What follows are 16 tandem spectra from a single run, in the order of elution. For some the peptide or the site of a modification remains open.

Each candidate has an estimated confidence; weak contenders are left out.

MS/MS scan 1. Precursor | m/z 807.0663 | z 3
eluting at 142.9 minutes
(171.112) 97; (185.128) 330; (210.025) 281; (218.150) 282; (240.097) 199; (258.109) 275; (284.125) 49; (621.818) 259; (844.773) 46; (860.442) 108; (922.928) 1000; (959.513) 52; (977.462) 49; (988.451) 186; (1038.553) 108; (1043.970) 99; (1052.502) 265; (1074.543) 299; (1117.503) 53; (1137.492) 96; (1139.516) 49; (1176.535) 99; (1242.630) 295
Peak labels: 1074.543 y9 | 1242.630 y11 | 218.150 y2 | 621.818 y11(2+) | 860.442 y7 | 1176.535 b11 | 171.112 b2 | 959.513 y8 | 284.125 PAD internal
Proposed peptide: VASNGGKDWFNPADVEIERDAK with an M+1 precursor
Confidence: 85%
Not ruled out: none found
Mods: none | Chemical formula: C105H160N30O36 | Intensity explained: 34% | Protein: Leucine--tRNA ligase (leuS, Q88DN1) | Measured neutral mass: 2418.177 Da (M+1 peak)

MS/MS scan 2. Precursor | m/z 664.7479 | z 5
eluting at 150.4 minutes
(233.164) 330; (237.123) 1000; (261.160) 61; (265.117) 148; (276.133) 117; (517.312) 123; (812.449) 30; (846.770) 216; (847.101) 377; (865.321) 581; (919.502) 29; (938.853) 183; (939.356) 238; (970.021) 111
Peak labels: 237.123 a2 | 847.101 y24(3+) isotope | 846.770 y24(3+) | 265.117 b2 | 517.312 FQKL internal | 276.133 FQ internal | 970.021 y17(2+) | 812.449 y14(2+) | 919.502 y16(2+)
Proposed peptide: TYFQKLPADGSTATDVSHSTIRDHFVLLAK with an M+1 precursor
Confidence: 60%
Not ruled out: none found
Measured neutral mass: 3318.703 Da (M+1 peak)

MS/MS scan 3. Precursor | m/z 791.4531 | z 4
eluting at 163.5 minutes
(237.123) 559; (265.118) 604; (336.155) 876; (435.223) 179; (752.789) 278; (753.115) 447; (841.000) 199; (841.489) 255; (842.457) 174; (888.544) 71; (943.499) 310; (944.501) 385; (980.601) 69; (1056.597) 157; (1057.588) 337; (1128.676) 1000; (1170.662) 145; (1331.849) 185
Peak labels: 1128.676 y22(2+) | 336.155 b3 | 265.118 b2 | 237.123 a2 | 752.789 y22(3+) | 1331.849 y12 | 435.223 b4 | 888.544 y17(2+) | 980.601 y19(2+)
Proposed peptide: TYAVVATAEPAQAIAASSKPLPITLTAHLKK with an M+1 precursor
Confidence: 60%
Not ruled out: none found
Measured neutral mass: 3161.783 Da (M+1 peak)

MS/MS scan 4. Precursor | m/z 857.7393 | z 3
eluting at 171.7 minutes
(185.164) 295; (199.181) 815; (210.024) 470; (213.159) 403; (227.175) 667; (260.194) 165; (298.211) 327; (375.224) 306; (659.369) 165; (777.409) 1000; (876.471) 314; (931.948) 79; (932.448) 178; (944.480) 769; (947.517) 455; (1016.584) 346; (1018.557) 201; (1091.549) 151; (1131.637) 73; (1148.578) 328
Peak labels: 199.181 a2 | 944.480 y9 | 227.175 b2 | 1148.578 y11 | 298.211 b3 | 375.224 y3 | 260.194 y2 | 659.369 y6 | 1091.549 y10
Proposed peptide: LIAVDADTGEFC[+57.0215]QGFGNNGQVDLK with an M+3 precursor
Confidence: 85%
Not ruled out: none found
Mods: carbamidomethylation on C12 | Chemical formula: C110H170N30O39S | Intensity explained: 49% | Protein: Quinate dehydrogenase (Quinone) (quiA, Q88GZ6) | Measured neutral mass: 2570.196 Da (M+3 peak)

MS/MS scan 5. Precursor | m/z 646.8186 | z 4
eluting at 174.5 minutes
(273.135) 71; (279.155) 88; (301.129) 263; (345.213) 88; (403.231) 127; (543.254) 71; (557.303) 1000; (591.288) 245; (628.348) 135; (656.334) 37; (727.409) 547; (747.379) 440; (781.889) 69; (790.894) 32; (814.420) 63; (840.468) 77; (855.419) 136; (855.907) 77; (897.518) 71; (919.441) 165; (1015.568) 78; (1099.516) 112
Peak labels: 747.379 y7 | 301.129 b2 | 591.288 y5 | 919.441 b15(2+) | 855.419 b14(2+) | 628.348 a5 | 403.231 y3 | 1015.568 b8 | 543.254 b4 | 273.135 a2 | 781.889 b13-18(2+) | 656.334 b5 | 790.894 b13(2+)
Proposed peptide: HYEIIFLVHPDQ[+0.9840]SEQVGGMVER
Confidence: 70%
Not ruled out: HYEIIFLVHPDQSEQ[+0.9840]VGGMVER, 10%
Measured neutral mass: 2583.245 Da

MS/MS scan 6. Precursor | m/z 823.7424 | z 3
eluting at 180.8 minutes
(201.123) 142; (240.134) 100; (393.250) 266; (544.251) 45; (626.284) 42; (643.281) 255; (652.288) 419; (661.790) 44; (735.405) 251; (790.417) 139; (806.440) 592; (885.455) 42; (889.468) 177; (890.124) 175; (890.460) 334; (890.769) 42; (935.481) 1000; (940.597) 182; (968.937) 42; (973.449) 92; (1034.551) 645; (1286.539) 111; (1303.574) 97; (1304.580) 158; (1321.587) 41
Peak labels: 935.481 y8 | 1034.551 y9 | 806.440 y7 | 652.288 b12-18(2+) | 393.250 y3 | 735.405 y6 | 1304.580 b12-18 isotope | 201.123 SL internal | 240.134 PAA internal | 1303.574 b12-18 | 973.449 b9-17 | 544.251 b10-18(2+) | 1321.587 b12
Proposed peptide: QLGWHPAAEDESLVEADQVFVK with an M+1 precursor
Confidence: 90%
Not ruled out: none found
Mods: none | Chemical formula: C111H166N28O36 | Intensity explained: 71% | Protein: Isochorismatase-like domain-containing protein (PP_2562, Q88JT5) | Measured neutral mass: 2468.205 Da (M+1 peak)

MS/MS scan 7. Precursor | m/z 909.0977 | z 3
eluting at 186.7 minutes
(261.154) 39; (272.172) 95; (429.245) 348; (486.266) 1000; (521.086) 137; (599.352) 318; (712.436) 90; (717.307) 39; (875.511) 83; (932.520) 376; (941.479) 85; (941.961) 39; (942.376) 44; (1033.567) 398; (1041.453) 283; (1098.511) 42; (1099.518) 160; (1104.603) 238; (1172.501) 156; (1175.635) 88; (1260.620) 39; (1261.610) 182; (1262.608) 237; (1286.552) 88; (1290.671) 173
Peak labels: 486.266 y5 | 1033.567 y10 | 932.520 y9 | 429.245 y4 | 599.352 y6 | 1041.453 b10 | 1104.603 y11 | 1290.671 y13 | 1172.501 b11 | 712.436 y7 | 1175.635 y12 | 1286.552 b12 | 875.511 y8 | 261.154 y2 | 717.307 b13(2+)
Proposed peptide: MGIHGNATC[+57.0215]VMNFDAATGYLIGPANK with an M+2 precursor
Confidence: 99%
Not ruled out: none found
Mods: carbamidomethylation on C9 | Chemical formula: C117H183N33O36S3 | Intensity explained: 78% | Protein: 3-methylmercaptopropionyl-CoA dehydrogenase (PP_0368, Q88QW6) | Measured neutral mass: 2724.271 Da (M+2 peak)

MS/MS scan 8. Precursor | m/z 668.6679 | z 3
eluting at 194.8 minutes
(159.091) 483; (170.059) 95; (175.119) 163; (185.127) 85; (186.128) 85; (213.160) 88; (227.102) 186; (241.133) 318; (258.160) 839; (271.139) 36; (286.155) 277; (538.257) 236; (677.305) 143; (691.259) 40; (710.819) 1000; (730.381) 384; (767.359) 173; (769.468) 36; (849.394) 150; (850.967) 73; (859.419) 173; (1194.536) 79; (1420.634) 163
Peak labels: 710.819 y13(2+) | 258.160 a2 | 159.091 Imm-W | 730.381 y7 | 286.155 b2 | 227.102 PE internal | 767.359 y14(2+) | 859.419 y16(2+) | 1420.634 y13 | 213.160 VL internal | 185.127 LA internal | 1194.536 y11 | 691.259 PEFSDD internal
Proposed peptide: WVLALPEFSDDPSRGGEK with an M+1 precursor
Confidence: 90%
Not ruled out: none found
Mods: none | Chemical formula: C90H135N23O29 | Intensity explained: 75% | Protein: Donor of Fe2+ and regulator of cysteine desulfurase activity (iscX, Q88PK2) | Measured neutral mass: 2002.982 Da (M+1 peak)

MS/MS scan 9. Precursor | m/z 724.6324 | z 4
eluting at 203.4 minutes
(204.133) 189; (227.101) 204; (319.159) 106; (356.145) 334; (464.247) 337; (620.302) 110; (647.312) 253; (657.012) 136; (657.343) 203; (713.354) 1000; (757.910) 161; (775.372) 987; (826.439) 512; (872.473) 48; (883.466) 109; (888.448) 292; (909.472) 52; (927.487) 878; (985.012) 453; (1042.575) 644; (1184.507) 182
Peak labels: 713.354 b6 | 927.487 b8 | 1042.575 y10 | 826.439 b7 | 985.012 y18(2+) | 464.247 b8(2+) | 356.145 PEE internal | 227.101 PE internal | 657.343 y18(3+) isotope | 204.133 y2 | 757.910 y14(2+) | 657.012 y18(3+) | 319.159 y3 | 909.472 b8-18
Proposed peptide: RVNLDDITPEEVASWKPGETILLN[+0.9840]GK
Confidence: 90%
Not ruled out: none found
Mods: deamidation on N24 | Chemical formula: C128H207N33O43 | Intensity explained: 72% | Protein: Fumarate hydratase class I (PP_0897, Q88PF3) | Measured neutral mass: 2894.500 Da

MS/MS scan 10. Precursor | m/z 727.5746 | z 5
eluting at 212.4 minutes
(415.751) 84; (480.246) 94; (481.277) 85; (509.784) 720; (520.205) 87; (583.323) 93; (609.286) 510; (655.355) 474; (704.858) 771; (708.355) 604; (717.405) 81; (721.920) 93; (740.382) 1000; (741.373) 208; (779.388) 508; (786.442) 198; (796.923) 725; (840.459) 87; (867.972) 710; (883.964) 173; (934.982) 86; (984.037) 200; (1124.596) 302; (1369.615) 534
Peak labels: 740.382 b14(2+) | 704.858 b13(2+) | 796.923 b15(2+) | 509.784 b10(2+) | 708.355 y6 | 1369.615 y13 | 609.286 y5 | 779.388 y7 | 480.246 y4 | 583.323 b11(2+) | 520.205 PYGSD internal | 934.982 b17(2+) | 481.277 b9(2+) | 415.751 b8(2+) | 717.405 b7
Proposed peptide: HRPVGLGIMGFQDALYLQH[+15.9949]IPYGSDAAVEFADK with an M+2 precursor
Confidence: 90%
Not ruled out: none found
Mods: oxidation on H19 | Chemical formula: C165H247N43O48S | Intensity explained: 71% | Protein: Ribonucleoside-diphosphate reductase (nrdA, Q88NM8) | Measured neutral mass: 3632.837 Da (M+2 peak)

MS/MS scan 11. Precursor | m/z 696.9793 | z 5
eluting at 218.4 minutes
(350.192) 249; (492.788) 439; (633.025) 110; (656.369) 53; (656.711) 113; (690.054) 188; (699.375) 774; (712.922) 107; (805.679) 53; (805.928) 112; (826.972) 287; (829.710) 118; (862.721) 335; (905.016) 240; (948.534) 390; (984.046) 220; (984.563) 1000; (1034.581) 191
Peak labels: 948.534 y18(2+) | 826.972 y15(2+) | 905.016 y17(2+) | 984.046 y19(2+) | 1034.581 y20(2+) | 690.054 y20(3+) | 712.922 y13(2+) | 656.369 y19(3+)
Proposed peptide: LFGSIGTHDIADALTASGVEVAKAEVRLPNGTIR with an M+2 precursor
Confidence: 60%
Not ruled out: none found
Measured neutral mass: 3479.860 Da (M+2 peak)

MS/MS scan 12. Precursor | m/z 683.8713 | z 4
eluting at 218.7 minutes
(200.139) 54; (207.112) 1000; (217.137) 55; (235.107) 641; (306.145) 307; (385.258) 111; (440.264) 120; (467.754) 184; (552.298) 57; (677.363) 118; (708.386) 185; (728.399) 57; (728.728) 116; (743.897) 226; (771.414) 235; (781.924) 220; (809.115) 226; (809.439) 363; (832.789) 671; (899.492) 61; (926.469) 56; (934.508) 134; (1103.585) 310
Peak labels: 207.112 a2 | 832.789 y23(3+) | 235.107 b2 | 1103.585 y10 | 306.145 b3 | 771.414 y21(3+) | 743.897 y14(2+) | 809.115 y22(3+) | 708.386 y13(2+) | 728.728 y20(3+) isotope | 385.258 y3 | 899.492 y8 | 728.399 y20(3+) | 552.298 y10(2+) | 200.139 KA internal
Proposed peptide: AYAIELRDQALAALQGFGEKAEPLR with an M+2 precursor
Confidence: 90%
Not ruled out: none found
Mods: none | Chemical formula: C122H196N34O37 | Intensity explained: 77% | Protein: Farnesyl diphosphate synthase (ispA, Q88QG6) | Measured neutral mass: 2731.456 Da (M+2 peak)

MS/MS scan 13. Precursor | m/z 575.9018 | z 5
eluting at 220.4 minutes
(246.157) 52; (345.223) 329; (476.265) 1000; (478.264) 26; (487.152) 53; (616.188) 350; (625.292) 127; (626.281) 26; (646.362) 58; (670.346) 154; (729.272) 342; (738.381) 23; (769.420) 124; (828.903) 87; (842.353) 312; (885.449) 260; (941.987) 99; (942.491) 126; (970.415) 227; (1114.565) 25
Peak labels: 476.265 y4 | 345.223 y3 | 885.449 b16(2+) | 670.346 b6 | 942.491 b17(2+) isotope | 769.420 b7 | 941.987 b17(2+) | 828.903 b15(2+) | 646.362 y6 | 246.157 y2
Proposed peptide: IERAEAVADDETLDKLIAASDAVMVAR with an M+3 precursor
Confidence: 90%
Not ruled out: none found
Mods: none | Chemical formula: C121H206N34O44S | Intensity explained: 60% | Protein: Pyruvate kinase (pykA, Q88N54) | Measured neutral mass: 2874.473 Da (M+3 peak)

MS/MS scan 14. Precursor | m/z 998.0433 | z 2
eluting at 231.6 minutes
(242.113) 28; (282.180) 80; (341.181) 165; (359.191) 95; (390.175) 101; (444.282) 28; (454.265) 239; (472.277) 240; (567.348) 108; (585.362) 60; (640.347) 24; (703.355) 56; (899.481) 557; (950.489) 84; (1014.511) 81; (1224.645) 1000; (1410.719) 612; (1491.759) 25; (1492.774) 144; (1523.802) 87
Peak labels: 1224.645 y11 | 1410.719 y12 | 899.481 y8 | 472.277 b5 | 454.265 b5-18 | 341.181 b4-18 | 567.348 b6-18 | 359.191 b4 | 1523.802 y13 | 1014.511 y9 | 585.362 b6 | 703.355 y6 | 242.113 b3-18 | 444.282 a5
Proposed peptide: ATSVLIWPIDPVLEADQK
Confidence: 90%
Not ruled out: none found
Mods: none | Chemical formula: C92H147N21O28 | Intensity explained: 88% | Protein: Chaperone protein (PP_2361, Q88KC9) | Measured neutral mass: 1994.072 Da | Cleavage: one end was not made by the enzyme

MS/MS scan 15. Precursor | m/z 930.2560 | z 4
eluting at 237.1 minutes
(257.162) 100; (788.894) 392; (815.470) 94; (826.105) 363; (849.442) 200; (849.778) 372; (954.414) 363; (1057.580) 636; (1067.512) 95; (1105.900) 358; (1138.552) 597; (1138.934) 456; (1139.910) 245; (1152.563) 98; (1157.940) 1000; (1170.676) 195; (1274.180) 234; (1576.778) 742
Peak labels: 1157.940 b32(3+) | 1057.580 y9 | 1138.934 b31(3+) | 849.778 b24(3+) isotope | 1105.900 b30(3+) | 849.442 b24(3+) | 1170.676 y10 | 815.470 y7
Proposed peptide: GLKPFDELRPPKISPADLGNAEEAIELEREVGLL with an M+2 precursor
Confidence: 60%
Not ruled out: none found
Measured neutral mass: 3716.995 Da (M+2 peak)

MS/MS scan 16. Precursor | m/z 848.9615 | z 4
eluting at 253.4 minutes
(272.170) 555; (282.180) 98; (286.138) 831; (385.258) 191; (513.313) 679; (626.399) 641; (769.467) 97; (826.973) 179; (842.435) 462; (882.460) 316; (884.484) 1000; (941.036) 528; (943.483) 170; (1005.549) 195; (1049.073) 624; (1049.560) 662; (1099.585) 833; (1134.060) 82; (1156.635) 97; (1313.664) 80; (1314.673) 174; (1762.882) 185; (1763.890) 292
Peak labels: 884.484 y16(2+) | 1099.585 y20(2+) | 513.313 y14(3+) | 1049.073 y19(2+) | 941.036 y17(2+) | 882.460 b10 | 1005.549 y18(2+) | 826.973 y15(2+) | 282.180 API internal | 769.467 y14(2+)
Proposed peptide: AAIGAAEAQVAQLTSEIDDSSLRAPINGIIQLR with an M+1 precursor
Confidence: 90%
Not ruled out: none found
Mods: none | Chemical formula: C145H247N43O50 | Intensity explained: 51% | Protein: Translation-related protein (yhiI, Q88CH5) | Measured neutral mass: 3391.817 Da (M+1 peak)

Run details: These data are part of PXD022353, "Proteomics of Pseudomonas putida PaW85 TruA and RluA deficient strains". This sample is of Pseudomonas putida KT2440 origin. Sample details: strain: PaW85 (KT2440 isogenic); material: whole cells; genotype: rluA deletion; medium: M9 glucose + casamino acids; time: mid-log phase. Proteolysis: trypsin. Instrument used: LTQ Orbitrap XL.